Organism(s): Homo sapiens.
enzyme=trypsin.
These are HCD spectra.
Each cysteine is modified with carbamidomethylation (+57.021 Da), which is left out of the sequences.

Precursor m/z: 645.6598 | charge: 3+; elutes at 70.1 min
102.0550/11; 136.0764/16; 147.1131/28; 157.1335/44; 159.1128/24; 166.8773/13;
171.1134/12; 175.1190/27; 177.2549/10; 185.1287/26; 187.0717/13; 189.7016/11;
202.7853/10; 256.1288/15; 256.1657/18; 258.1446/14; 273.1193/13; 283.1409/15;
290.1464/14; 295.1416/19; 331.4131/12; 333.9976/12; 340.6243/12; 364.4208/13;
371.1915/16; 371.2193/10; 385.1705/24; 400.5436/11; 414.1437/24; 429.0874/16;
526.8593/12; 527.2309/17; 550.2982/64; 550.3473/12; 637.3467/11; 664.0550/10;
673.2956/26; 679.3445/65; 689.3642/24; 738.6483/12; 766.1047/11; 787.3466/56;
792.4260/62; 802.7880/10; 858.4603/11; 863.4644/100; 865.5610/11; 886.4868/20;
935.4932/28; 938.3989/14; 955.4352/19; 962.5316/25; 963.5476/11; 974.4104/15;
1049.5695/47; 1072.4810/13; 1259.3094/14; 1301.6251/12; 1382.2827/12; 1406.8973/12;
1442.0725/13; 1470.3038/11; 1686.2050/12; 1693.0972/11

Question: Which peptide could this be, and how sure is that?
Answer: (+43.01)-QMQLENVSVALEFLDR
Confidence in the match: 99%

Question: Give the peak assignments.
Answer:
ion	m/z
imm E	102.0550
int. AL-CO	157.1335
int. VA	171.1134
y1	175.1190
int. AL	185.1287
int. SVA	258.1446
y2-NH3	273.1193
y2	290.1464
int. QLE	371.1915
b3-NH3	414.1437
b4-NH3	527.2309
y4	550.2982
b5	673.2956
y5	679.3445
b6	787.3466
y6	792.4260
y7	863.4644
b8-H2O	955.4352
y8	962.5316
y9	1049.5695

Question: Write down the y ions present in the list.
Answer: y1, y2, y4, y5, y6, y7, y8 and y9.

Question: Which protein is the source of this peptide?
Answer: Filamin-A (FLNA, P21333), residues 101 to 116 (not unique: other genes encoding it, 1).